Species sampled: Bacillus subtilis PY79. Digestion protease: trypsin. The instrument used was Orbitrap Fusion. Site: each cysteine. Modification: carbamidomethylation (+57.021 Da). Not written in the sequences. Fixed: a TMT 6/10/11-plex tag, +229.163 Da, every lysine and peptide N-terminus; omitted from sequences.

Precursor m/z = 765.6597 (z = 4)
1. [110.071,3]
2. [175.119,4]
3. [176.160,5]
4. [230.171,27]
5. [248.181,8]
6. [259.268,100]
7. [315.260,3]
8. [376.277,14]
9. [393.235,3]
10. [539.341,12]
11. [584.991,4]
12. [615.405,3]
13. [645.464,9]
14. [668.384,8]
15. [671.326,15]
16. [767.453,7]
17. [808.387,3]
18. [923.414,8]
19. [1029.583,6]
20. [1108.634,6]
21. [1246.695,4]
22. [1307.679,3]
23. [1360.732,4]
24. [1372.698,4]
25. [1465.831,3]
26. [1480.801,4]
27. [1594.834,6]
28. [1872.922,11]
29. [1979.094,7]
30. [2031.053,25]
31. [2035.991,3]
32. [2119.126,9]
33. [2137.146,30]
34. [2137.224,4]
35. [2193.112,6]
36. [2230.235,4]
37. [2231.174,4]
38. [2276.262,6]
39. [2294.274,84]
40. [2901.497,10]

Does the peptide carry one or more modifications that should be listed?
No reportable modification.

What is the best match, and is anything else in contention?
YYDHDKKDYDYVVEYK
How sure: 99%

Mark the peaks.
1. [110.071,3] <immonium H>
2. [175.119,4] <unknown>
3. [176.160,5] <unknown>
4. [230.171,27] <tag ion>
5. [248.181,8] <unknown>
6. [259.268,100] <unknown>
7. [315.260,3] <unknown>
8. [376.277,14] <y1>
9. [393.235,3] <b1>
10. [539.341,12] <y2>
11. [584.991,4] <b8^3>
12. [615.405,3] <unknown>
13. [645.464,9] <unknown>
14. [668.384,8] <y3>
15. [671.326,15] <b3>
16. [767.453,7] <y4>
17. [808.387,3] <b4>
18. [923.414,8] <b5>
19. [1029.583,6] <y6>
20. [1108.634,6] <unknown>
21. [1246.695,4] <unknown>
22. [1307.679,3] <y8>
23. [1360.732,4] <unknown>
24. [1372.698,4] <unknown>
25. [1465.831,3] <unknown>
26. [1480.801,4] <unknown>
27. [1594.834,6] <unknown>
28. [1872.922,11] <unknown>
29. [1979.094,7] <unknown>
30. [2031.053,25] <b10>
31. [2035.991,3] <unknown>
32. [2119.126,9] <unknown>
33. [2137.146,30] <unknown>
34. [2137.224,4] <y11>
35. [2193.112,6] <unknown>
36. [2230.235,4] <unknown>
37. [2231.174,4] <unknown>
38. [2276.262,6] <unknown>
39. [2294.274,84] <unknown>
40. [2901.497,10] <unknown>

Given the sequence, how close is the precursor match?
Theoretical m/z = 765.6598, thus error = -0.1 ppm.

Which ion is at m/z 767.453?
Assignment for m/z 767.453: y4, i.e. the last 4 residues (VEYK), charge 1+.

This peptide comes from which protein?
Spore coat protein C (cotC, P07790), residues 45 to 60.

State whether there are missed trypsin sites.
2 skipped, after K6 and K7.